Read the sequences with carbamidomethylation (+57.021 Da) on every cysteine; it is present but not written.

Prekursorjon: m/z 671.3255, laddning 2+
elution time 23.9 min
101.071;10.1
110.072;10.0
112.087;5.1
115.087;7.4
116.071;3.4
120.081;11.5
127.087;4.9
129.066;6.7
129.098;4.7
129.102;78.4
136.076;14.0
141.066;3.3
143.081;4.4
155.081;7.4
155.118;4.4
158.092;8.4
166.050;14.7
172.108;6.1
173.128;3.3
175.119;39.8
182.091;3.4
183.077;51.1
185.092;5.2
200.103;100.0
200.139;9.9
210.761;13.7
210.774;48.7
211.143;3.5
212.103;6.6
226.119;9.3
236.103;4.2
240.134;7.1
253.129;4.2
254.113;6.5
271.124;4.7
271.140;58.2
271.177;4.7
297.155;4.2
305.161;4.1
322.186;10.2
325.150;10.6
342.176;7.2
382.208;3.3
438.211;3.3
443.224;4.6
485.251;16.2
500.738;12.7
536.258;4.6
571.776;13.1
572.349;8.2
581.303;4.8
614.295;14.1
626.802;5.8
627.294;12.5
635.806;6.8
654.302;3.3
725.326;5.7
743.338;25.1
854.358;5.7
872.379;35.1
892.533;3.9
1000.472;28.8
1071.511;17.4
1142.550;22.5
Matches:
#1 AQAAKEEEYFR | 99%
Elemental formula: C59H88N16O20 | Precursor error: +0.3 ppm | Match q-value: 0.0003 | Neutral mass: 1340.636 Da | Order taken from the database: none
Assigned peaks: b2 (200.103), b3 (271.140), b2-NH3 (183.077), y1 (175.119), y6 (872.379), y7 (1000.472), y5 (743.338), y9 (1142.550), y8 (1071.511), y3 (485.251), y4 (614.295), Y immonium (136.076), y9^2 (571.776), y7^2 (500.738), y10-NH3^2 (627.294), F immonium (120.081), b4-NH3 (325.150), y2 (322.186), Q immonium (101.071), internal-AK (200.139), y1-NH3 (158.092), internal-AA-CO (115.087), b4 (342.176), y10^2 (635.806), b3-NH3 (254.113), a2 (172.108), y10-H2O^2 (626.802), y5-H2O (725.326), y6-H2O (854.358), R-NH3 immonium (112.087), b6-H2O (581.303), internal-AAK (271.177), y8^2 (536.258), internal-AA (143.081), b3-H2O (253.129), y2-NH3 (305.161), b2-H2O (182.091)

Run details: The sample analysed here came from Macrostomum lignano. Experimental condition: strain: DV1. Protease for the digest: trypsin. The measurements used Q Exactive as the mass spectrometer and HCD for fragmentation.